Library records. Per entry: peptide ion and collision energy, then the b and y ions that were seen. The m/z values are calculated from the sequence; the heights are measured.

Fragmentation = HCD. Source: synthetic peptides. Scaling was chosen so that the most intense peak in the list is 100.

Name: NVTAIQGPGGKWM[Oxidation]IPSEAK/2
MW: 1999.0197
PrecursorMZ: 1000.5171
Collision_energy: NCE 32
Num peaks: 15
214.12 31 b2
218.15 9 y2
315.17 11 b3
386.20 50 b4
499.29 20 b5
531.28 100 y5
644.36 8 y6
684.37 9 b7
751.38 7 y14^2
843.44 20 y16^2
893.96 25 y17^2
977.48 10 y8
1316.67 9 y12
1373.69 46 y13
1469.76 11 b14

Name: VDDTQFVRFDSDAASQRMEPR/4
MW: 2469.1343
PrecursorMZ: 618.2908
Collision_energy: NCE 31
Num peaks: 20
175.12 7 y1
215.10 17 b2
272.17 65 y2
330.13 6 b3
401.21 1 y3
431.18 2 b4
452.23 1 y7^2
523.26 25 y9^2
532.25 2 y4
555.93 7 y14^3
580.78 2 y10^2
588.95 8 y15^3
624.29 11 y11^2
637.98 21 y16^3
680.66 17 y17^3
688.36 1 y5
714.34 34 y18^3
752.69 75 y19^3
755.34 5 y13^2
791.03 100 y20^3

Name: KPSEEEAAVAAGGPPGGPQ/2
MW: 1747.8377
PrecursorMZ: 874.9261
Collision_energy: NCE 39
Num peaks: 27
147.08 25 y1
226.15 8 b2
244.13 100 y2
301.15 23 y3
313.19 3 b3
358.17 6 y4
442.23 2 b4
455.22 46 y5
471.23 2 b9^2
506.75 2 b10^2
542.27 1 b11^2
552.28 75 y6
571.27 3 b5
609.30 5 y7
666.32 1 y8
700.31 4 b6
737.36 1 y9
771.35 7 b7
808.39 1 y10
842.39 15 b8
941.46 8 b9
1012.49 4 b10
1083.53 2 b11
1140.55 1 b12
1197.57 6 b13
1294.63 1 b14
1448.70 1 b16

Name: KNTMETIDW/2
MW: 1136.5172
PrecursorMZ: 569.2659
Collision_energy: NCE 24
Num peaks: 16
205.10 59 y1
243.15 2 b2
320.12 100 y2
344.19 3 b3
353.17 1 b6^2
409.71 1 b7^2
433.21 4 y3
467.22 3 b8^2
475.23 7 b4
534.26 6 y4
604.28 15 b5
663.30 3 y5
705.32 16 b6
794.34 1 y6
818.41 61 b7
933.43 78 b8

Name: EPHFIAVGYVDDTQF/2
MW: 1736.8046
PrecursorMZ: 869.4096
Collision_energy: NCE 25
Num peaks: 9
166.09 38 y1
294.14 99 y2
695.35 46 b6
722.84 40 b13^2
786.87 52 b14^2
794.42 100 b7
1014.50 96 b9
1113.57 80 b10
1343.63 54 b12